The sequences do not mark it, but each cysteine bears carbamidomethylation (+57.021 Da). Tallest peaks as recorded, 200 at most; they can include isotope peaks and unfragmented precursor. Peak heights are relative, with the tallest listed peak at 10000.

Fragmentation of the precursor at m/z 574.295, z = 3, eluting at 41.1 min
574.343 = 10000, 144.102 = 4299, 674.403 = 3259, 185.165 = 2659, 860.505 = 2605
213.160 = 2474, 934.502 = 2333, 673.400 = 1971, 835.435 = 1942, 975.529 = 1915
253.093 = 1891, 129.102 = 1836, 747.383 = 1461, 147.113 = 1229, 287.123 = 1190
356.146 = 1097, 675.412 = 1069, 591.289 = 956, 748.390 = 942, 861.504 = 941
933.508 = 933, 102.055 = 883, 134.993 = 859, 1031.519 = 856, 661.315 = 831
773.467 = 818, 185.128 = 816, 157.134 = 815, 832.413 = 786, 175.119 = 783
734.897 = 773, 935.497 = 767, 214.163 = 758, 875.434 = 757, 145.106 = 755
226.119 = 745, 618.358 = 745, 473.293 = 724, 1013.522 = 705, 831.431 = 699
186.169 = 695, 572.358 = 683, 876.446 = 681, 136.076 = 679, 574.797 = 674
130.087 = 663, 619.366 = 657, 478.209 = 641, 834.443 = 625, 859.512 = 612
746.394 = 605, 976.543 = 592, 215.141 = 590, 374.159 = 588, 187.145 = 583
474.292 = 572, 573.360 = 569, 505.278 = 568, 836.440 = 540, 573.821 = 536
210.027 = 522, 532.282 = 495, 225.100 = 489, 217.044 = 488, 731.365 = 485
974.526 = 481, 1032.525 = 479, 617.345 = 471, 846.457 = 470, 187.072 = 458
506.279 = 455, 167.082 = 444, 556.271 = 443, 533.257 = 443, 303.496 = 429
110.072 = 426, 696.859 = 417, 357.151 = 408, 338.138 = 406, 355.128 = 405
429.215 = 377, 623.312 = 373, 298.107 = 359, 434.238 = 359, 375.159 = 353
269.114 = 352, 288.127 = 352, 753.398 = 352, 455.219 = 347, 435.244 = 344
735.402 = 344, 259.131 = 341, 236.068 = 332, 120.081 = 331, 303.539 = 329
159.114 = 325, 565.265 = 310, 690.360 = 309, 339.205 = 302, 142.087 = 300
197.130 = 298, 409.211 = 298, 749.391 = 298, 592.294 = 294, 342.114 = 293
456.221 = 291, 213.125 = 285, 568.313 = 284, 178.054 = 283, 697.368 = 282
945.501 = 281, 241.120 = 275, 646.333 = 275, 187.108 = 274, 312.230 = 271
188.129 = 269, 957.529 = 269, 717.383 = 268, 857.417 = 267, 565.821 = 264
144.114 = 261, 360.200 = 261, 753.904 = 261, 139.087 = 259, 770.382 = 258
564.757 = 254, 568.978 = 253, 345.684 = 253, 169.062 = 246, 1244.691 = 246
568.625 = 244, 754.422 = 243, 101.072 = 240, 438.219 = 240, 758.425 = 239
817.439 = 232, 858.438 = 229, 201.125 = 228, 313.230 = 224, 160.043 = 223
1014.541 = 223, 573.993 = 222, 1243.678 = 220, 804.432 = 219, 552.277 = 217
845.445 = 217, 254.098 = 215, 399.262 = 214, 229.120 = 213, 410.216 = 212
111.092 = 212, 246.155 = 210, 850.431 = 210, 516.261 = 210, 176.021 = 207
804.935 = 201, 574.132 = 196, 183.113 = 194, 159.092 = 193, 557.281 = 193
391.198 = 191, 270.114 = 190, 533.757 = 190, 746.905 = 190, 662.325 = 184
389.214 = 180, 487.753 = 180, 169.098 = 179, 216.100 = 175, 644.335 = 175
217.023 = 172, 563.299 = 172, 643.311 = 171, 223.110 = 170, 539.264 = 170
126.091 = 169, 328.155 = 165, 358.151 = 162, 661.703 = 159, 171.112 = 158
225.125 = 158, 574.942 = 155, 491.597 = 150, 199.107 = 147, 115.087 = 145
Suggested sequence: DHPQLVGVEEGHYLK (99%)
Mods: none | Formula: C77H117N21O24 | Bonds covered: 9 of 14 | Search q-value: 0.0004 | Source protein: Class I SAM-dependent rRNA methyltransferase (KB449_16775, A0ABT6TIG5) | Residues the ladder does not order: D1-H2, P3-Q4, G11-L14
Assigned peaks: 101.072 -> imm(Q); 102.055 -> imm(E); 110.072 -> imm(H); 129.102 -> y1-H2O; 130.087 -> y1-NH3; 136.076 -> imm(Y); 147.113 -> y1; 225.100 -> a2; 253.093 -> b2; 254.098 -> b2 isotope; 345.684 -> b6^2+; 429.215 -> y7-H2O^2+; 438.219 -> y7^2+; 478.209 -> b4; 487.753 -> y8^2+; 516.261 -> y9^2+; 563.299 -> a5; 568.625 -> p-NH3^3+; 591.289 -> b5; 592.294 -> b5 isotope; 617.345 -> y5; 690.360 -> b6; 734.897 -> y13^2+; 735.402 -> y13^2+ isotope; 746.394 -> y6; 747.383 -> b7; 748.390 -> b7 isotope; 749.391 -> b7 2nd isotope; 846.457 -> b8; 857.417 -> y7-H2O; 875.434 -> y7; 1013.522 -> y9-H2O; 1031.519 -> y9; 1032.525 -> y9 isotope; 1243.678 -> y11; 1244.691 -> y11 isotope

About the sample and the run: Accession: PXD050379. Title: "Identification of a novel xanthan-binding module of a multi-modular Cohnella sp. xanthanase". The sample was taken from Cohnella sp. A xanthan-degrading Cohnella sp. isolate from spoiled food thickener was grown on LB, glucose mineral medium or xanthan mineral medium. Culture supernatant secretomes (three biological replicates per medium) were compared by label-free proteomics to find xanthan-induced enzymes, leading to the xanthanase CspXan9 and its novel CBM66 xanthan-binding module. The sample: strain: 56 VKM B-36720; genome: JAZDQE000000000; material: culture supernatant (secretome); extract: in-gel tryptic digest. The protease here was trypsin. The instrument was Q Exactive HF, and the fragmentation method was HCD.